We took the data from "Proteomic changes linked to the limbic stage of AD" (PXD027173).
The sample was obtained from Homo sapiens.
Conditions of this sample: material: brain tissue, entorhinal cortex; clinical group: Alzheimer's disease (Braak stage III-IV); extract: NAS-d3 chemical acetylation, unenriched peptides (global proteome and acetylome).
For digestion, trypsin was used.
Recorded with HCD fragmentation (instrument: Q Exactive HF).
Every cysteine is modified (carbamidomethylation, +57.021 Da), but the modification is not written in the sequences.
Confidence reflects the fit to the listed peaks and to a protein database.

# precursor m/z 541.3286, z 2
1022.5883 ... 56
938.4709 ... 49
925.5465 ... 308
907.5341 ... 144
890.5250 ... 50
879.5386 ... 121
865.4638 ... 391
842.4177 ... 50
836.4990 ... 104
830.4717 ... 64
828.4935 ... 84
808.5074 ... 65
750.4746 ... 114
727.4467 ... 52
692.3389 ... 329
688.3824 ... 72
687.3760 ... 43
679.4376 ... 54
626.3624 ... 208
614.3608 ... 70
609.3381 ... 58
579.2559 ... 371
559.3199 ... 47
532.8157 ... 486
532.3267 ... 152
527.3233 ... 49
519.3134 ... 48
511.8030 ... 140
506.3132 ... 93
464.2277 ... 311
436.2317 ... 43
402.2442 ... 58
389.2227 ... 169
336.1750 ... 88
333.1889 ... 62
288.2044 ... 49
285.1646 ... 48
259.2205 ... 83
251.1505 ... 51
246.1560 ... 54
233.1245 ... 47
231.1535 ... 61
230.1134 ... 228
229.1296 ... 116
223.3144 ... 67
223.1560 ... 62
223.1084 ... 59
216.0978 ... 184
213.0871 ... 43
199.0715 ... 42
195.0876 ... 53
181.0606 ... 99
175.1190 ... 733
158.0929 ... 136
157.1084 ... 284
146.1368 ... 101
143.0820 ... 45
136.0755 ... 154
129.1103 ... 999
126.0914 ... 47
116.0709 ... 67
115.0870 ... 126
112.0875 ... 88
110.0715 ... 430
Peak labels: 175.1190: y1; 246.1560: y2; 614.3608: y6; 727.4467: y7; 828.4935: y8; 925.5465: y9; 626.3624: b6; 836.4990: b8; 907.5341: b9; 157.1084: y1-H2O; 158.0929: y1-NH3; 229.1296: y2-NH3; 609.3381: b6-NH3; 808.5074: a8; 879.5386: a9; 532.3267: p-H2O(2+); 532.8157: p-NH3(2+); 112.0875: Imm-R-NH3
Assignment: RPTLSAPLAR
Reliability: 99%
Modifications: none
Calculated mass: 1080.6404 Da
Share of listed intensity explained: 36%
Cleavages seen: 7 of 9
Measured neutral mass: 1080.643 Da